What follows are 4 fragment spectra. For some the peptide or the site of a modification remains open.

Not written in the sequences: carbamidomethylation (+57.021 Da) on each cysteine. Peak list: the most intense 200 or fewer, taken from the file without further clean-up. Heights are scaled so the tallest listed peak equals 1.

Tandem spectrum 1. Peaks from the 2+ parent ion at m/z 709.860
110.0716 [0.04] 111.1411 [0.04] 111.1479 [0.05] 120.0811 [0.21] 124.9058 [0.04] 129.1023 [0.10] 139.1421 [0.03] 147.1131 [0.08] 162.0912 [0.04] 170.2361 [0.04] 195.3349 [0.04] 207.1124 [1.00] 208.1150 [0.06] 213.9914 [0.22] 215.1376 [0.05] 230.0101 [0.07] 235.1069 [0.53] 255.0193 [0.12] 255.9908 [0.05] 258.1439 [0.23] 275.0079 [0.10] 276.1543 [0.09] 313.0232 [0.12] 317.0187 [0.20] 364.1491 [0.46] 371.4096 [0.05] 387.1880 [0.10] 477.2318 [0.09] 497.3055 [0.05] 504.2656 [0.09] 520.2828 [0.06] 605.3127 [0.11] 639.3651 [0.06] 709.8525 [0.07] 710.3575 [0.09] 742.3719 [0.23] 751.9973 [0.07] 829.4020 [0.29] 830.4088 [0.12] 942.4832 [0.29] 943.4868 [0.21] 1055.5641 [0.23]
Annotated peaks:
mz,ion
110.07,H immonium
120.08,F immonium
129.10,y1-H2O
147.11,y1
207.11,a2
208.12,a2 M+1
235.11,b2
258.14,y2-H2O
276.15,y2
364.15,b3
387.19,y3-H2O
477.23,b4
504.27,y4
605.31,y5
742.37,y6
829.40,y7
830.41,y7 M+1
942.48,y8
943.49,y8 M+1
1055.56,y9
Sequences that fit: {"SFELLSHTVEEK": "confident"}
PTMs: none | Protein: COP9 signalosome complex subunit 6 (COPS6, Q7L5N1)

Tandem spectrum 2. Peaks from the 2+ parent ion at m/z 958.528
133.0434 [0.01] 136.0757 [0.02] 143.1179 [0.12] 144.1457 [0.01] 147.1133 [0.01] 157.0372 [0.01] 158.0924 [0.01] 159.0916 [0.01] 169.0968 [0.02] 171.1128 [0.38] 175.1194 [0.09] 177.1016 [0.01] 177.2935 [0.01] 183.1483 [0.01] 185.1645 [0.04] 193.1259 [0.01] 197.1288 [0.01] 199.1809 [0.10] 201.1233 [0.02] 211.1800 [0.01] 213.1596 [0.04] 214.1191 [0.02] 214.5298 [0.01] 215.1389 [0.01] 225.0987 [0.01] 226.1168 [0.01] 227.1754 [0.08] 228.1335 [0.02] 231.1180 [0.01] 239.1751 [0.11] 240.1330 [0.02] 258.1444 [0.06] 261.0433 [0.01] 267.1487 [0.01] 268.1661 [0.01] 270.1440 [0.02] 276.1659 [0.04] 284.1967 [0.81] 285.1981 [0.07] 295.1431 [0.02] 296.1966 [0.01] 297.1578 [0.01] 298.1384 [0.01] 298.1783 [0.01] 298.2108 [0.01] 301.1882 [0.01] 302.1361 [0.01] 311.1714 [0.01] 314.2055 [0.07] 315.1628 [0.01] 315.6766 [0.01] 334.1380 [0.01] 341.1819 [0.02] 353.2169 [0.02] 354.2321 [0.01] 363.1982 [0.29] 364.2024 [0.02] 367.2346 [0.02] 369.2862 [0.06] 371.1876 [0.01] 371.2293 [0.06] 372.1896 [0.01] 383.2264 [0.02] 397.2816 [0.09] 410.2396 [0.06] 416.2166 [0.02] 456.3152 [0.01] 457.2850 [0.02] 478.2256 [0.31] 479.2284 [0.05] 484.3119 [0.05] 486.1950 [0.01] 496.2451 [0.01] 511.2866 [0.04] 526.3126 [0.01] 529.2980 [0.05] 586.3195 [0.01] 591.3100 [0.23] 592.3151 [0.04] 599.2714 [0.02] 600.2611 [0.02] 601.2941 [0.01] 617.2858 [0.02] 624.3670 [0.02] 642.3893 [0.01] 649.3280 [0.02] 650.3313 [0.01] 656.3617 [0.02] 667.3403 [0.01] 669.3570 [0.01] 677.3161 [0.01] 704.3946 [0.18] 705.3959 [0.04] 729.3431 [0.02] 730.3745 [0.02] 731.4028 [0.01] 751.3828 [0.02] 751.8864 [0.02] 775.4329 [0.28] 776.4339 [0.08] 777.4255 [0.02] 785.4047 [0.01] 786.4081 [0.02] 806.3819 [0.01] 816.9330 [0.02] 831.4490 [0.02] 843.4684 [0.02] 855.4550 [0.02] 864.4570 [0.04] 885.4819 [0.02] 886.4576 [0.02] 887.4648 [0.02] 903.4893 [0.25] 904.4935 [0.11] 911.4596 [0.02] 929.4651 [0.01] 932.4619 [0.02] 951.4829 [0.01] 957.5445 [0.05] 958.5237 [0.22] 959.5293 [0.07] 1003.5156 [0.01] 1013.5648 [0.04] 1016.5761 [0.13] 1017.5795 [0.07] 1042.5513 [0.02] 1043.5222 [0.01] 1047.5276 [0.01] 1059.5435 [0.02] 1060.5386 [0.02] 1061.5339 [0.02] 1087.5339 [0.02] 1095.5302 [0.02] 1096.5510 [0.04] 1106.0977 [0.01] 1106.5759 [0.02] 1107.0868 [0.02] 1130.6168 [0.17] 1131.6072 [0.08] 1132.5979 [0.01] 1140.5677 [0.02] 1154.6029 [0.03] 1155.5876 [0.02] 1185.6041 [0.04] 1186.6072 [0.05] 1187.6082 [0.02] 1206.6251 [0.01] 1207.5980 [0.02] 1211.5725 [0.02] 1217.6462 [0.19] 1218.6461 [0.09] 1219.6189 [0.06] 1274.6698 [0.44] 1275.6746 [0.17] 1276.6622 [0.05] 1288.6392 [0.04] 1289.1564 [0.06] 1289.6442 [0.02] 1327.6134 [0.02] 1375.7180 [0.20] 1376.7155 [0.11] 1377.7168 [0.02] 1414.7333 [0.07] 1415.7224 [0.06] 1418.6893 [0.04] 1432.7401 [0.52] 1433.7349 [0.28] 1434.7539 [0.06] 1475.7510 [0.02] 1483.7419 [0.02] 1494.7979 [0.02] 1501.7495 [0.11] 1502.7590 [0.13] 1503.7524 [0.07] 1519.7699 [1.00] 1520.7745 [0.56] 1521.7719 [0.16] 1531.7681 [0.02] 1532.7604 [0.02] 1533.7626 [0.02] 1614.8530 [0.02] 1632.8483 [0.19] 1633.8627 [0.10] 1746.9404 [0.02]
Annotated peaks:
mz,ion
143.12,a2
158.09,y1-NH3
171.11,b2
175.12,y1
185.16,int. VL-CO
199.18,int. LI-CO
201.12,int. IS
213.16,int. VL
227.18,int. LI
228.13,int. NL
240.13,int. ISG-H2O
258.14,int. ISG
276.17,y2
284.20,b3
285.20,b3 M+1
296.20,int. LIS-H2O
298.21,int. ALI
314.21,int. LIS
363.20,y3
364.20,y3 M+1
369.29,a4
371.23,int. LISG
372.19,int. GSNL
397.28,b4
456.32,a5
478.23,y4
479.23,y4 M+1
484.31,b5
591.31,y5
592.32,y5 M+1
624.37,b7-H2O
704.39,y6
705.40,y6 M+1
751.38,y15-H2O²⁺
751.89,y15-H2O²⁺ M+1
775.43,y7
776.43,y7 M+1
816.93,y16²⁺
885.48,y8-H2O
886.46,y8-NH3
887.46,y8-NH3 M+1
903.49,y8
904.49,y8 M+1
958.52,precursor²⁺
1013.56,b11
1016.58,y9
1017.58,y9 M+1
1130.62,y10
1217.65,y11
1218.65,y11 M+1
1274.67,y12
1275.67,y12 M+1
1375.72,y13
1376.72,y13 M+1
1377.72,y13 M+2
1414.73,y14-H2O
1432.74,y14
1433.73,y14 M+1
1501.75,y15-H2O
1502.76,y15-H2O M+1
1503.75,y15-H2O M+2
1519.77,y15
1520.77,y15 M+1
1521.77,y15 M+2
1614.85,y16-H2O
1632.85,y16
1633.86,y16 M+1
Sequences that fit: {"AVLISGTGSNLQALIDSTR": "confident"}
PTMs: none | Protein: Trifunctional purine biosynthetic protein adenosine-3 (GART, P22102)

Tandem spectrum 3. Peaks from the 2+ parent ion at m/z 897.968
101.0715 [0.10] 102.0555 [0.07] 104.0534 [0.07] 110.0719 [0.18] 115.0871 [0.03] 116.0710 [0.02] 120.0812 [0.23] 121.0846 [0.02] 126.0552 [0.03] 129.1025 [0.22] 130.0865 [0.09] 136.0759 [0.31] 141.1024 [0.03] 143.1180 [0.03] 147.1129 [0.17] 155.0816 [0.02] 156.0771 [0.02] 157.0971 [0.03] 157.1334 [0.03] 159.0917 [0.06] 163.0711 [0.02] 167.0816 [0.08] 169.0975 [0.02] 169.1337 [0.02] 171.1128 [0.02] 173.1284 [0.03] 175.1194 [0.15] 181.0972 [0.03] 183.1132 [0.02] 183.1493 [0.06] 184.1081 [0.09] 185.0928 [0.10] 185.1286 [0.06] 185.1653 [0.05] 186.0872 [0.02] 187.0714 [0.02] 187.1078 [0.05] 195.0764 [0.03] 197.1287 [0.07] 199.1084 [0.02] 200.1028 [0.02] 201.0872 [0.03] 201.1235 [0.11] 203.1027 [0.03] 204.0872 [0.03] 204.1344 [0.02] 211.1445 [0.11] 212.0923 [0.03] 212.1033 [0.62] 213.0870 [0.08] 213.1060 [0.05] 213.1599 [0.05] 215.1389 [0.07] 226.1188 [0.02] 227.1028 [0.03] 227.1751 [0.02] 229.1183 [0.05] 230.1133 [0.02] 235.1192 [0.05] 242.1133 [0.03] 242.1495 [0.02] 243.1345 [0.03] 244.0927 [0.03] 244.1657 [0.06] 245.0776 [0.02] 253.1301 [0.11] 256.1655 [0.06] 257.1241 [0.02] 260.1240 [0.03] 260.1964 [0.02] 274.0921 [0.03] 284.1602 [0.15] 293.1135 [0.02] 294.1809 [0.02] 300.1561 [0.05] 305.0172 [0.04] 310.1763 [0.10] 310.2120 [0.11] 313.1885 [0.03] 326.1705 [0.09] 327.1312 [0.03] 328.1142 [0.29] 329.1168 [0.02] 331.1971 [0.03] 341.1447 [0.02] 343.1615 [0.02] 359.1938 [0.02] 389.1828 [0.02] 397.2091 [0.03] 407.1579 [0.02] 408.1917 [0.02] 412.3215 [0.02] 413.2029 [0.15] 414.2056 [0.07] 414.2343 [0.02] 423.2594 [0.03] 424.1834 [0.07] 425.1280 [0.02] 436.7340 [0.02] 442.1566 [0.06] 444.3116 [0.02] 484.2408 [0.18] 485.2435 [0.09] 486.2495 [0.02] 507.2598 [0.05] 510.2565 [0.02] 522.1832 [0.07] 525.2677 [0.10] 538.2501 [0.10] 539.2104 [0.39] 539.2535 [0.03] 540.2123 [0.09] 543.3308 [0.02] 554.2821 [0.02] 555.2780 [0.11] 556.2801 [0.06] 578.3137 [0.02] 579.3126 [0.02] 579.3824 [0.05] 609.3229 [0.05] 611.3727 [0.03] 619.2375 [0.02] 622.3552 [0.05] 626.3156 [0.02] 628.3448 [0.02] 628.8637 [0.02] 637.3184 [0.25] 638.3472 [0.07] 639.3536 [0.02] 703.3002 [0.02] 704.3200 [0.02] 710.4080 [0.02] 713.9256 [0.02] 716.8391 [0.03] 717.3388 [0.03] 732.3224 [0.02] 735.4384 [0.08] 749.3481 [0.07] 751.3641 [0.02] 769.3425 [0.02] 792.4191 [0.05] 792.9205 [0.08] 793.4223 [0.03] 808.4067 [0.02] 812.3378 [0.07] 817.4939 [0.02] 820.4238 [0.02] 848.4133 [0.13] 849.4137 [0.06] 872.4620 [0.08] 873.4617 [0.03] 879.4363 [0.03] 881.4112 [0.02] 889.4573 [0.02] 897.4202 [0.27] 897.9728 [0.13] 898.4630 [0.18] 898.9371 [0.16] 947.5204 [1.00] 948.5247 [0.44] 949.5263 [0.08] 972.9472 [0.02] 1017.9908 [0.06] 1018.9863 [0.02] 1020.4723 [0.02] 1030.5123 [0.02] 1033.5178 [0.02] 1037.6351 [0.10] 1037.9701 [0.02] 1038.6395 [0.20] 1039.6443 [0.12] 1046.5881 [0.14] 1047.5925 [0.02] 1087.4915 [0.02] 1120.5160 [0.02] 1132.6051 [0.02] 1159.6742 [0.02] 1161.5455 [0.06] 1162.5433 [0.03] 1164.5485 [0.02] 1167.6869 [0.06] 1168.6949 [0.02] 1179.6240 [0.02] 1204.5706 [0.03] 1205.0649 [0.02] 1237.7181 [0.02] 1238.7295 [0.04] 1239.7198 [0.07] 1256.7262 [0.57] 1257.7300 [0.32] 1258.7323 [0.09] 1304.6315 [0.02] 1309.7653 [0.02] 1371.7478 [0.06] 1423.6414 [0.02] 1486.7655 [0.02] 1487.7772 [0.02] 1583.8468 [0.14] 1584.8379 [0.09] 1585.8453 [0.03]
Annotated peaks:
mz,ion
101.07,Q immonium
129.10,y1-H2O
130.09,y1-NH3
136.08,Y immonium
147.11,y1
157.13,int. IA-CO
169.13,int. VP-CO
183.15,int. PL-CO
184.11,a2
185.09,int. PD-CO
185.13,int. IA
185.17,int. LV-CO
195.08,b2-NH3
197.13,int. VP
200.10,int. AQ
201.12,int. DI-CO
211.14,int. PL
212.10,b2
213.09,int. PD
213.11,b2 M+1
213.16,int. LV
229.12,int. DI
242.15,int. QI
300.16,int. DIA
310.18,y2
310.21,int. PLV
313.19,int. IAQ
326.17,int. DPL
327.13,int. NPD
328.11,int. PDD
329.12,int. PDD M+1
397.21,int. PDIA
407.16,b4-NH3
423.26,y3
424.18,b4
442.16,int. NPDD
522.18,b5-NH3
525.27,int. PDIAQ
538.25,int. PDDPL
539.21,b5
539.25,int. PDDPL M+1
540.21,b5 M+1
619.24,b6-NH3
622.36,y5
628.86,y11²⁺
637.32,int. PDDPLV
638.35,int. PDIAQI
639.35,int. PDIAQI M+1
732.32,b7-NH3
735.44,y6
749.35,b7
792.42,y14²⁺
792.92,y14²⁺ M+1
793.42,y14²⁺ M+2
820.42,a8
848.41,b8
849.41,b8 M+1
889.46,precursor-NH3²⁺
897.97,precursor²⁺
947.52,y8
948.52,y8 M+1
949.53,y8 M+2
1046.59,y9
1047.59,y9 M+1
1159.67,y10
1256.73,y11
1257.73,y11 M+1
1258.73,y11 M+2
1371.75,y12
Sequences that fit: {"PNPDDPLVPDIAQIYK": "confident"}
PTMs: none | Protein: Ubiquitin-conjugating enzyme E2 D1 (UBE2D1, P51668)

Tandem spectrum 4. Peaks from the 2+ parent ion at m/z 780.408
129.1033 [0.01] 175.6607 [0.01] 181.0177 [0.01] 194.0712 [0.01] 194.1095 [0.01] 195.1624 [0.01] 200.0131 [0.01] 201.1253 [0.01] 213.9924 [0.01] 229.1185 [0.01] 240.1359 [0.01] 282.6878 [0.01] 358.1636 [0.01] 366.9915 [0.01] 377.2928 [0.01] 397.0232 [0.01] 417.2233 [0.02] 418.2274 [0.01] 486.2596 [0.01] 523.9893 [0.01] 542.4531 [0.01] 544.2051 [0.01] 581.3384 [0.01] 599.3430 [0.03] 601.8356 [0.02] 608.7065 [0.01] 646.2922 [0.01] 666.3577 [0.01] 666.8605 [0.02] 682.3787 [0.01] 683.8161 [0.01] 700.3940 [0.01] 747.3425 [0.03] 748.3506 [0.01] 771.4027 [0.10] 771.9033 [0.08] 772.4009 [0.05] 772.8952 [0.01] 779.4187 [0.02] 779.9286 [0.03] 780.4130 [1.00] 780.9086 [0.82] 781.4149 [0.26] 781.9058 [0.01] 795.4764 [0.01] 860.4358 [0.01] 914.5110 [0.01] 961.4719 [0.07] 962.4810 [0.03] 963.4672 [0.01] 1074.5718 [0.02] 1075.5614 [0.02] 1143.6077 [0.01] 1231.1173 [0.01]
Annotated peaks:
mz,ion
417.22,y3
418.23,y3 M+1
486.26,b4
581.34,b5-H2O
599.34,b5
601.84,y10²⁺
646.29,y5
682.38,b6-H2O
700.39,b6
747.34,y6
748.35,y6 M+1
771.40,precursor-H2O²⁺
771.90,precursor-H2O²⁺ M+1
772.40,precursor-H2O²⁺ M+2
780.41,precursor²⁺
780.91,precursor²⁺ M+1
781.41,precursor²⁺ M+2
795.48,b7-H2O
860.44,y7
961.47,y8
962.48,y8 M+1
1074.57,y9
1143.61,b10
Sequences that fit: {"N(deam)KNKITITNDQNR": "likely", "NKN(deam)KITITNDQNR": "unlikely"}
Protein: Endoplasmic reticulum chaperone BiP (HSPA5, P11021)

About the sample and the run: The material is from Homo sapiens. The fragmentation method was HCD.